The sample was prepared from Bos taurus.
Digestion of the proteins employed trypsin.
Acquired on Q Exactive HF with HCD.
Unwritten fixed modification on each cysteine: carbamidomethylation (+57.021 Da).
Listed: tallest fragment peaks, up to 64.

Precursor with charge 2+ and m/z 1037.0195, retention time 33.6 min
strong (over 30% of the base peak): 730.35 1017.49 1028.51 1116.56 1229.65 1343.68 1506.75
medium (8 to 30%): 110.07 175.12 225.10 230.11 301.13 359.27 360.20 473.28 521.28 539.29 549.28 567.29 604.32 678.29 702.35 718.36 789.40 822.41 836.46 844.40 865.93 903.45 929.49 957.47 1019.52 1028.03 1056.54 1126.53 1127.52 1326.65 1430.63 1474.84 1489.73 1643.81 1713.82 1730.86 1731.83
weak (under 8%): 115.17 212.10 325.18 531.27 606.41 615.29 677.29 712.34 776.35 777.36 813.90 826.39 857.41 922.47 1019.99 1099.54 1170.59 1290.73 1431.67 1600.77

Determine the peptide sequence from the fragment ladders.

The precursor at m/z 1037.0195, charge 2+, has a neutral mass of 2072.024 Da.

Start at 19.018 (water plus a proton) and follow the y series from the C-terminus:
y1 175.12: +156.10 = R
y3 360.20: +185.08 = a gap consistent with A + N, or G + Q
y4 473.28: +113.08 = L/I
y5 604.32: +131.04 = M
y6 718.36: +114.04 = N
y7 789.40: +71.04 = A
y8 903.45: +114.05 = N
y9 1017.49: +114.04 = N
y10 1116.56: +99.07 = V
y11 1229.65: +113.09 = L/I
y12 1343.68: +114.03 = N
y13 1506.75: +163.07 = Y
y14 1643.81: +137.06 = H
y15 1730.86: +87.05 = S
Final y -> MH+: 342.17 = a gap consistent with R + W

Series: b; read from: N-terminus; start: a proton (1.007):
b? 230.11: +229.10 = a gap consistent with Q + T
b? 567.29: +337.18 = a gap, left open
b? 730.35: +163.06 = Y
b? 844.40: +114.05 = N
b? 957.47: +113.07 = L/I
b? 1056.54: +99.07 = V
b? 1170.59: +114.05 = N
b? 1600.77: +430.18 = a gap, left open

Joining the ladders at b 230.11 and y 1730.86: 113.07 = L/I

Partial sequence: <gap 229.10>LSHYNLVNNANML<gap 185.08>R. Any L could be I.

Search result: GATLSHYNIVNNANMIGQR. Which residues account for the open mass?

GAT weighs 229.106, for the gap of 229.10.
GQ weighs 185.080, for the gap of 185.08.
Peptide mass: 2072.022 Da (calculated).

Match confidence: 99%
Fragment ions: y12 at 1343.68, y13 at 1506.75, y10 at 1116.56, y9 at 1017.49, precursor-NH3++ at 1028.51, y11 at 1229.65, b7 at 730.35, b6 at 567.29, b3 at 230.11, b8 at 844.40, y14++ at 822.41, b9 at 957.47, y14 at 1643.81, y3 at 360.20, y15 at 1730.86, b6-H2O at 549.28, H immonium at 110.07, y8 at 903.45, y1 at 175.12, a6 at 539.29, a7 at 702.35, b10 at 1056.54, precursor-H2O++ at 1028.03, y6 at 718.36, y7 at 789.40, internal-SH at 225.10, y15++ at 865.93, y12-NH3 at 1326.65, b16 at 1713.82, internal-HY at 301.13, a9 at 929.49, y13-NH3 at 1489.73, y5 at 604.32, y4 at 473.28, b7-H2O at 712.34, y16++ at 922.47, b3-H2O at 212.10, y10-NH3 at 1099.54, b4-H2O at 325.18, y14-NH3++ at 813.90, b16++ at 857.41, b15 at 1600.77, b8-H2O at 826.39, b11 at 1170.59